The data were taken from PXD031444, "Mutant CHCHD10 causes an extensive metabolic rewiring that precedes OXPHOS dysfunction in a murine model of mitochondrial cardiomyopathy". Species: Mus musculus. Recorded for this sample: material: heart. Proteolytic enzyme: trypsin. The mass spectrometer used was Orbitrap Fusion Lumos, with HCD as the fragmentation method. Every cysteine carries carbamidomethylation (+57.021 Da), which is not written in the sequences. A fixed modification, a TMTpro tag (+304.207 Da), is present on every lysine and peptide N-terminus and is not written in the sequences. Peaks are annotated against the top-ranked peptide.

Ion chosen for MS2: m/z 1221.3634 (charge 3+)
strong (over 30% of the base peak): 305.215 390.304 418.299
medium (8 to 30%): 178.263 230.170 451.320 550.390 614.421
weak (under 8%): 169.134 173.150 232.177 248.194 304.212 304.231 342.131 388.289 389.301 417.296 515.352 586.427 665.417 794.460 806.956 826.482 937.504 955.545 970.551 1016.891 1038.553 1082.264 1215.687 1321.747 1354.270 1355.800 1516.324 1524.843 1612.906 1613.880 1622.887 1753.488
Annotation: 451.320 y1, 550.390 y2, 665.417 y3, 794.460 y4, 1355.800 y6, 1612.906 y8, 806.956 y8++, 970.551 y11++, 1354.270 y15++, 1524.843 y18++, 1016.891 y18+++, 1622.887 y20++, 1082.264 y20+++, 418.299 b1, 515.352 b2, 614.421 b3, 955.545 b6, 826.482 b9++, 1516.324 y18-NH3++, 1613.880 y20-H2O++, 390.304 a1, 586.427 a3, 1215.687 precursor-NH3+++, 342.131 int. PED, 305.215 intact tag
Sequence: IPVPEDKYTALVDQEEKEDVK
Conf.: 99%
Mods: only the fixed ones; Elemental formula: C140[13C]28H273N29[15N]8O51; Precursor mass error: +2.1 ppm; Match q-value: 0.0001; Neutral mass: 3661.068 Da; Order not fixed by the main ion series: P4-D6, K7-T9, L11-D13, Q14-E15, E16-K17